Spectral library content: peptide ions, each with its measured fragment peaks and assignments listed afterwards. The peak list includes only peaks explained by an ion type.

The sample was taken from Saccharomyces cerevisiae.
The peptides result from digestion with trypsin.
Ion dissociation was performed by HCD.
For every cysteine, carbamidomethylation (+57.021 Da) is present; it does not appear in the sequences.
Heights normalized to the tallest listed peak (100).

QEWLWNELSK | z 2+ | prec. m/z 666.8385
101.072 11 a1
129.103 10 y1-H2O
147.114 15 y1
159.093 68 imm(W)
230.115 27 a2
234.147 33 y2
240.100 31 b2-H2O
241.084 9 b2-NH3
244.095 10 int NE
258.111 29 b2
347.232 15 y3
426.181 12 b3-H2O
427.165 46 b3-NH3
430.176 14 int WNE
444.192 15 b3
476.277 14 y4
539.266 11 b4-H2O
540.252 9 b4-NH3
543.261 11 int LWNE
590.320 41 y5
657.833 67 precursor-H2O++
776.400 100 y6
889.485 43 y7
968.432 13 b7-H2O
1075.565 36 y8
Estimated confidence: 99%